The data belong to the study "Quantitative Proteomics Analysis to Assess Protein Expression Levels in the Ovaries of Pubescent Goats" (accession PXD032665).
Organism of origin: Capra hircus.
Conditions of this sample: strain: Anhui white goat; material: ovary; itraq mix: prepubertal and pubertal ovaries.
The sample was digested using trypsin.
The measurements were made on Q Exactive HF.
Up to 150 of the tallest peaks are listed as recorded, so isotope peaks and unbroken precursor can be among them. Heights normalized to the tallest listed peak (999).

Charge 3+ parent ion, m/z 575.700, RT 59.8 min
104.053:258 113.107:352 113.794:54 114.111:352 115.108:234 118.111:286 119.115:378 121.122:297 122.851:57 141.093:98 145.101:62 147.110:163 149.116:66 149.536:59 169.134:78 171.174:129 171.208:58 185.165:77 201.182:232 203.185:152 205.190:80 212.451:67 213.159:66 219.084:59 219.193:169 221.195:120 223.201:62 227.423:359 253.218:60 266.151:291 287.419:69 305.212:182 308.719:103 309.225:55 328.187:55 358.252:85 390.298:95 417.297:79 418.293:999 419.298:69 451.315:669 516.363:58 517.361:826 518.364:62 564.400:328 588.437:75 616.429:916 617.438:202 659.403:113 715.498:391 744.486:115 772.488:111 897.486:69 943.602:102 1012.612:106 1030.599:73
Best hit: [+304.2054]-IVVVLDSMIK[+304.2054], very high
Monoisotopic mass: 1724.0731 Da
Cleavages seen: 8 of 9
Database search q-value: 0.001
Protein: WD repeat domain phosphoinositide-interacting protein 3 (WDR45B, A0A8C2RKN9)
Position in protein: 112-121
Peak identities: b1 (418.293) | b3 (616.429) | b2 (517.361) | y1 (451.315) | b4 (715.498) | reporter (119.115) | reporter (114.111) | reporter (113.107) | y2 (564.400) | reporter (121.122) | reporter (118.111) | immonium M (104.053) | reporter (115.108) | b3 isotope (617.438) | intact tag (305.212) | b6 (943.602) | a1 (390.298) | int(VL-CO) (185.165) | a3 (588.437) | y5 (897.486) | b1 isotope (419.298) | int(VL) (213.159) | b2 isotope (518.364) | int(VLD) (328.187)